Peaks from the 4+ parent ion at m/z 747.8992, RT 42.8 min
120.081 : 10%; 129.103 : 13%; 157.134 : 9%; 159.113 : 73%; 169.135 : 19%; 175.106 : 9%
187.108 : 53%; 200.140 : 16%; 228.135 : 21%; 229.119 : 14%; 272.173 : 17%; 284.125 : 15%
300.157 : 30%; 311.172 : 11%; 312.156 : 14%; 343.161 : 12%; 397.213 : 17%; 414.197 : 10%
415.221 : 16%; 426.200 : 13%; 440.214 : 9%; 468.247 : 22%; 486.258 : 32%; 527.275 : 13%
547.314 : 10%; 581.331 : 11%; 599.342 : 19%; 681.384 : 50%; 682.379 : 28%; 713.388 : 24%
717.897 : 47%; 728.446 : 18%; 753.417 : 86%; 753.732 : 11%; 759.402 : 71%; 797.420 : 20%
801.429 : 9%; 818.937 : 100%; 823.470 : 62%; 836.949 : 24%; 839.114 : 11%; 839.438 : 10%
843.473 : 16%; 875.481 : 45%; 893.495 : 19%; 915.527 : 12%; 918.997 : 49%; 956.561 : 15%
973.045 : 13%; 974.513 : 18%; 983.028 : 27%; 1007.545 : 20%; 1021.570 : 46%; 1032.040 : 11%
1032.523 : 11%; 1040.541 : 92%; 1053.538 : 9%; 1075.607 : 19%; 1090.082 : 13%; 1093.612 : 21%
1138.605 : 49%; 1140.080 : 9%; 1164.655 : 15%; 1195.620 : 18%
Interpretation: SVIDAINPVDQSLMAAAQAHLDNLTKPR
Reliability: confident
Chemical formula: C128H214N38O42S
Cleavages seen: 20 of 27
Measured neutral mass: 2987.568 Da
Fragment annotation: 272.173 y2, 728.446 y6, 843.473 y7, 956.561 y8, 1093.612 y9, 547.314 y9^2, 1164.655 y10, 682.379 y12^2, 717.897 y13^2, 753.417 y14^2, 818.937 y15^2, 875.481 y16^2, 918.997 y17^2, 983.028 y18^2, 1040.541 y19^2, 1090.082 y20^2, 1138.605 y21^2, 759.402 y21^3, 1195.620 y22^2, 797.420 y22^3, 187.108 b2, 415.221 b4, 486.258 b5, 599.342 b6, 713.388 b7, 1075.607 y9-H2O, 974.513 y18-NH3^2, 397.213 b4-H2O, 468.247 b5-H2O, 581.331 b6-H2O, 159.113 a2, 200.140 int IN-CO, 228.135 int IN, 229.119 int ID, 300.157 int IDA, 311.172 int NPV, 312.156 int PVD, 343.161 int VDQ, 414.197 int DAIN, 426.200 int NPVD, 440.214 int PVDQ

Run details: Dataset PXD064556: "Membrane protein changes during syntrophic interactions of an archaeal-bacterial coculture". Organisms in this study: Nitratidesulfovibrio vulgaris str. Hildenborough and Methanococcus maripaludis S2. Recorded for this sample: material: whole cells; medium: CCMA medium, anaerobic, 37 °C; time: stationary phase. Enzymatic digestion was performed using trypsin. Which instrument and fragmentation? Orbitrap Exploris 480 and HCD.